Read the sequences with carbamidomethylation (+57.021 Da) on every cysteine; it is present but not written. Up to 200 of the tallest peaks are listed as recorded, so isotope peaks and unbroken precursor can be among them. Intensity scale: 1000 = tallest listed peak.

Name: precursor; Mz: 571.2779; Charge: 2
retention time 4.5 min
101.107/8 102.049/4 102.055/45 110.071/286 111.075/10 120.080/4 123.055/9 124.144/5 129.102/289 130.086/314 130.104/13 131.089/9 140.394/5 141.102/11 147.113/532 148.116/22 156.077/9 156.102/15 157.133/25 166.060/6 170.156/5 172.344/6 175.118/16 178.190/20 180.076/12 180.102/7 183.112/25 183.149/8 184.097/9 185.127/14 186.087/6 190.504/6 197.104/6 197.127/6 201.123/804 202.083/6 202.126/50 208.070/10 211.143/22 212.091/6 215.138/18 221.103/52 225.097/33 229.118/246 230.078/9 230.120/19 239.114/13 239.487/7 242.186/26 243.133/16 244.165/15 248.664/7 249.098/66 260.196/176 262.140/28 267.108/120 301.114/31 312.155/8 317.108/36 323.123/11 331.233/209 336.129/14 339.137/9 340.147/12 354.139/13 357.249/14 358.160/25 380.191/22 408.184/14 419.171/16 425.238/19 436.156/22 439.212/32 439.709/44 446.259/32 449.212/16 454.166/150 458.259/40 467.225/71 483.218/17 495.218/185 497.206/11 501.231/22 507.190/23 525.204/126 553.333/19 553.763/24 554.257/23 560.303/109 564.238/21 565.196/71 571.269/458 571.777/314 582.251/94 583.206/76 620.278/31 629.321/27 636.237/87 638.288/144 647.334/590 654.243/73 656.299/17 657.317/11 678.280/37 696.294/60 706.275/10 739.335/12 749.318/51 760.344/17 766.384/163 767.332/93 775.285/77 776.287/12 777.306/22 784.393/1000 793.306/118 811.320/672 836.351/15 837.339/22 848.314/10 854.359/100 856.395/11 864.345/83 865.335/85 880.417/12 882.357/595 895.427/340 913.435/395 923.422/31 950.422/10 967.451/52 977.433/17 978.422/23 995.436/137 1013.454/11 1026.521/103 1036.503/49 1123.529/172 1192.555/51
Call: DLEHSNDALK 99%
Elemental formula: C47H76N14O19 | Calculated mass: 1140.5411 Da | Precursor mass error: +0.1 ppm | Explained intensity: 76% | Cleavages seen: 9 of 9 | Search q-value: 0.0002 | Order taken from the database: none
Peak identities: y1 147.113, y2 260.196, y3 331.233, y4 446.259, y5 560.303, y6 647.334, y7 784.393, y8 913.435, y9 1026.521, b2 229.118, b3 358.160, b4 495.218, b5 582.251, b6 696.294, b7 811.320, b8 882.357, b9 995.436, y1-H2O 129.102, y1-NH3 130.086, y2-H2O 242.186, y6-H2O 629.321, y7-H2O 766.384, y8-H2O 895.427, b3-H2O 340.147, b5-H2O 564.238, b6-H2O 678.280, b7-H2O 793.306, b8-H2O 864.345, b8-NH3 865.335, b9-H2O 977.433, b9-NH3 978.422, a2 201.123, a4 467.225, a5 554.257, a8 854.359, a9 967.451, int(AL-CO) 157.133, int(AL) 185.127, int(HS-CO) 197.104, int(SN) 202.083, int(LE-CO) 215.138, int(HS) 225.097, int(ND) 230.078, int(EH-CO) 239.114, int(LE) 243.133, int(EH-H2O) 249.098, int(EH) 267.108, int(NDA) 301.114, int(SND) 317.108, int(EHS-H2O) 336.129, int(HSN) 339.137, int(EHS) 354.139, int(LEH) 380.191, int(HSND) 454.166, immonium K 101.107, immonium E 102.055, immonium H 110.071, immonium H isotope 111.075, y1-H2O isotope 130.104, y1-NH3 isotope 131.089, y1 isotope 148.116, a2 isotope 202.126, b2 isotope 230.120

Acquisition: Digestion of the proteins employed trypsin. Mass spectrometer: Orbitrap Fusion Lumos.